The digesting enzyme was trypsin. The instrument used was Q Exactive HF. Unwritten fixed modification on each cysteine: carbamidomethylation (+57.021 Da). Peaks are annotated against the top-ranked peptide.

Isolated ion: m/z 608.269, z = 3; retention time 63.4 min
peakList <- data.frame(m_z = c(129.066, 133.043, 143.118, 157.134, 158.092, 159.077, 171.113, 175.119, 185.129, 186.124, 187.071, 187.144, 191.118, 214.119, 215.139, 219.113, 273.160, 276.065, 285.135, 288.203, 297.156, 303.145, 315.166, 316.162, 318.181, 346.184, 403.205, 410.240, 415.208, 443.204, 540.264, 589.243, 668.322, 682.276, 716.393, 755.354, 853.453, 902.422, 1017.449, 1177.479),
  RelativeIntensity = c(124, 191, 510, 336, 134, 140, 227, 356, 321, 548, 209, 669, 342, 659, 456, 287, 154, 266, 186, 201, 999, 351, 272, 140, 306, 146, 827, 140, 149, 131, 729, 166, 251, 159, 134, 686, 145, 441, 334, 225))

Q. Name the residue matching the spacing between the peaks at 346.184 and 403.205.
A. The residue matching the gap of 57.021 is glycine (G), residue mass 57.021.

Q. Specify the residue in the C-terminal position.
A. Arginine (R).

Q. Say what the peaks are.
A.
403.205: y4
540.264: y5
755.354: y7
143.118: a2
902.422: y8
175.119: y1
191.118: int(FA-CO)
1017.449: y9
318.181: b3
219.113: int(FA)
276.065: int(CD)
668.322: y6
171.113: b2
1177.479: y10
187.071: int(GE)
133.043: immonium C(cam)
589.243: y10++
682.276: y12++
346.184: y3
159.077: int(GE-CO)
158.092: y1-NH3
443.204: y8-NH3++
129.066: int(AG)

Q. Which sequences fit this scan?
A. GLFAAGECDFSQHGGNR
Probability: 0.99
Lower-ranked matches: none

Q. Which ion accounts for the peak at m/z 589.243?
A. For m/z 589.243, the assignment is y10++: the last 10 residues (CDFSQHGGNR), charge 2+.

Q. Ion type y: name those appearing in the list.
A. y1, y3, y4, y5, y6, y7, y8, y9, y10 and y12.

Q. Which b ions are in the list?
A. b2 and b3.